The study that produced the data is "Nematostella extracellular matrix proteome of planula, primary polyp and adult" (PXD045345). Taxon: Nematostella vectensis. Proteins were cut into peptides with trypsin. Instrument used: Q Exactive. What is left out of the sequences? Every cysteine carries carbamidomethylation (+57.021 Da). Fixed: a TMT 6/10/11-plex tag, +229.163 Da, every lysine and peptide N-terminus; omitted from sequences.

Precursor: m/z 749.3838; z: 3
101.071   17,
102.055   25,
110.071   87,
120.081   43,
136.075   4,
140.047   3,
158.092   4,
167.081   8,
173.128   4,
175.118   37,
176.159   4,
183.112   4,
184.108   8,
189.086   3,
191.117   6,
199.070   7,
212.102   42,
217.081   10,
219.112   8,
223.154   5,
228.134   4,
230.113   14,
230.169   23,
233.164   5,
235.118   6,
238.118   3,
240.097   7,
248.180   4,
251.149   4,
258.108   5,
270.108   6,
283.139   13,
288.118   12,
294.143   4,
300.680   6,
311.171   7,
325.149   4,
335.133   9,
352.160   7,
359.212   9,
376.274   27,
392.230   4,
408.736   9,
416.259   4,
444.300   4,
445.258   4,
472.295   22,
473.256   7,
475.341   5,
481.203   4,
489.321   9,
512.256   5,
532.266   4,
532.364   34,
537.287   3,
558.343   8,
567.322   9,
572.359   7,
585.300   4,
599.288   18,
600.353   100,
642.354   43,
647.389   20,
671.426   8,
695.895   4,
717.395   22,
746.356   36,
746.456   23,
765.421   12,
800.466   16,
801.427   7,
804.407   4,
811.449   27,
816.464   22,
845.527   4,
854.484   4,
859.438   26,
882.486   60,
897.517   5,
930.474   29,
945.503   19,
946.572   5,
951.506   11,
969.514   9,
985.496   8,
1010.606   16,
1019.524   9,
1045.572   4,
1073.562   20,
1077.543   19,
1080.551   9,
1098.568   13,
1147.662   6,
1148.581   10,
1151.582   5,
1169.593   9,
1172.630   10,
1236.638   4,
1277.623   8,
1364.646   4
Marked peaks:
175.118 → y1 +R
512.256 → y4 +EAH
599.288 → y5 +S
746.356 → y6 +F
859.438 → y7 +I
930.474 → y8 +A
1077.543 → y9 +F
1148.581 → y10 +A
1277.623 → y11 +E
1364.646 → y12 +S
359.212 → b1 +E
472.295 → b2 +L
600.353 → b3 +Q
811.449 → b5 +PN
882.486 → b6 +A
969.514 → b7 +S
1098.568 → b8 +E
1169.593 → b9 +A
158.092 → y1-NH3
951.506 → b7-H2O
1080.551 → b8-H2O
1151.582 → b9-H2O
444.300 → a2
572.359 → a3
184.108 → int. PN-CO
189.086 → int. SE-CO
191.117 → int. AF-CO
199.070 → int. SE-H2O
212.102 → int. PN
217.081 → int. SE
219.112 → int. AF
270.108 → int. ASE-H2O
283.139 → int. PNA
288.118 → int. ASE
101.071 → imm(Q)
102.055 → imm(E)
110.071 → imm(H)
120.081 → imm(F)
230.169 → tag ion
Candidate peptides:
1) ELQPNASEAFAIFSEAHR: high
Matched intensity: 59% | Cleavages seen: 14 of 17 | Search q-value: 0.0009 | Organism: Nematostella vectensis | Neutral mass: 2245.130 Da | Order not fixed by the main ion series: P4-N5, E15-H17